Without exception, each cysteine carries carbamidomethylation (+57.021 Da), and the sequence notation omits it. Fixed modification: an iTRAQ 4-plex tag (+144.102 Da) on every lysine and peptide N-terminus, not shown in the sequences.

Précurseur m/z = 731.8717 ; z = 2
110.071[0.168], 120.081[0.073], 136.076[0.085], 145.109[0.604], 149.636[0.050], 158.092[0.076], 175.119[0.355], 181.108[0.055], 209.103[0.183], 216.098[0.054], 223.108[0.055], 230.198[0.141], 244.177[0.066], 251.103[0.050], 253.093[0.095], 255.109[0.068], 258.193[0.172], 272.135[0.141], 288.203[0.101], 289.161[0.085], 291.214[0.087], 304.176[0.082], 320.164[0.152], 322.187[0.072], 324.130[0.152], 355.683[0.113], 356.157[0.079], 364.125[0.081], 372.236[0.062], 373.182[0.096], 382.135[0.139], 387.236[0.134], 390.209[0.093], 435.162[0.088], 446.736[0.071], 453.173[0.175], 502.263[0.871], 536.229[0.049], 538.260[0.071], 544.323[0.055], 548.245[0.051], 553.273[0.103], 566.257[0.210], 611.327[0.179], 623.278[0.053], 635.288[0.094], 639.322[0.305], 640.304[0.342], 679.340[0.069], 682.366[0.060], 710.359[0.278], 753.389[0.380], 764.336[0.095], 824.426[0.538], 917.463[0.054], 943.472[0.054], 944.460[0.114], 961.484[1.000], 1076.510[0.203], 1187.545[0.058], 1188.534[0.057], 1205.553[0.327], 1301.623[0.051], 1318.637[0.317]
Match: IEDHAISYTNR
Match probability: 99%
Mods: only the fixed ones
Chemical formula: C60[13C]3H99N18[15N]O21
Calculated monoisotopic mass: 1461.7334 Da
Precursor error: -3.1 ppm
Explained intensity: 81%
Cleavages seen: 10 of 10
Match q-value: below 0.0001
Source protein: CUB and zona pellucida-like domain-containing protein 1 (Cuzd1, P70412)
Protein's organism: Mus musculus
Neutral mass: 1461.729 Da
Residues the ladder does not order: none
Annotated peaks:
ion	m/z
y1	175.119
y2	289.161
y3	390.209
y4	553.273
y5	640.304
y6	753.389
y7	824.426
y8	961.484
y9	1076.510
y10	1205.553
b1	258.193
b2	387.236
b3	502.263
b4	639.322
b5	710.359
b5^2	355.683
y1-NH3	158.092
y2-NH3	272.135
y3-NH3	373.182
y5-NH3	623.278
y8-H2O	943.472
y8-NH3	944.460
y10-H2O	1187.545
y10-NH3	1188.534
b7-H2O^2	446.736
a1	230.198
a4	611.327
a5	682.366
int. HA-CO	181.108
int. HA	209.103
int. TN	216.098
int. SY-CO	223.108
int. SY	251.103
int. DH	253.093
int. HAI	322.187
int. DHA	324.130
int. EDH-H2O	364.125
int. EDH	382.135
int. EDHA	453.173
Imm-H	110.071
Imm-Y	136.076
tag ion	145.109

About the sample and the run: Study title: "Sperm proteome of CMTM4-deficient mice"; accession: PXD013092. Biological source: Mus musculus. Peptides were generated by digestion with trypsin. The data come from Q Exactive.